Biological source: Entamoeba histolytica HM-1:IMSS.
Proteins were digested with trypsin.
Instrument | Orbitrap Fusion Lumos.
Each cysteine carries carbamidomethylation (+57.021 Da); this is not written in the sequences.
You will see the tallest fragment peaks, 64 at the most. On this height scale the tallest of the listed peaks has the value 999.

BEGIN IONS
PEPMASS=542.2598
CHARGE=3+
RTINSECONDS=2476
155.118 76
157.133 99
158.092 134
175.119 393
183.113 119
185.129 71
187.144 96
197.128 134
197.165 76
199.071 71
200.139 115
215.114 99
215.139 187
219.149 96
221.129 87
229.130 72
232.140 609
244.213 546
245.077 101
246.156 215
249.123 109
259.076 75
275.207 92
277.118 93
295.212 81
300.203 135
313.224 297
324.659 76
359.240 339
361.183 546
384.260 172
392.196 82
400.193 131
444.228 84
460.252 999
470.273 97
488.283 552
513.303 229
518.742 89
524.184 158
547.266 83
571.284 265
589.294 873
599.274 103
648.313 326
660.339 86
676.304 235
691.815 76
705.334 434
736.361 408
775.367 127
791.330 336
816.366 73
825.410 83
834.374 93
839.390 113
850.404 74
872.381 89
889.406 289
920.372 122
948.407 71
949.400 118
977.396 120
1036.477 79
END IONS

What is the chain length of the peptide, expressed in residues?
A total of 14 residues.

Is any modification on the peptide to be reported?
Yes. To be listed: oxidation on M6.

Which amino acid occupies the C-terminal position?
Arginine, i.e. R.

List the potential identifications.
KAIAEM[+15.9949]DNFEVEGR 0.99

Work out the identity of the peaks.
| m/z | ion |
|---|---|
| 157.133 | internal AI-CO |
| 158.092 | y1-NH3 |
| 175.119 | y1 |
| 183.113 | b2-NH3 |
| 185.129 | internal AI |
| 200.139 | b2 |
| 215.114 | y2-NH3 |
| 232.140 | y2 |
| 249.123 | internal FE-CO |
| 277.118 | internal FE |
| 295.212 | b3-H2O |
| 313.224 | b3 |
| 361.183 | y3 |
| 384.260 | b4 |
| 460.252 | y4 |
| 513.303 | b5 |
| 518.742 | b9^2+ |
| 524.184 | internal M[+15.9949]DNF |
| 571.284 | y5-H2O |
| 589.294 | y5 |
| 660.339 | b6 |
| 736.361 | y6 |
| 775.367 | b7 |
| 825.410 | b8-CH4SO |
| 850.404 | y7 |
| 872.381 | b8-NH3 |
| 889.406 | b8 |
| 948.407 | y8-NH3 |
| 1036.477 | b9 |
Likely also present: DQRFEDEGCEIAR [z=3] - y2 246.156, y3 359.240, b3 400.193, y4 488.283, b4 547.266, y5 648.313, b5 676.304, y6 705.334, b6 791.330, y7 834.374, b7 920.372, y8 949.400, b8 977.396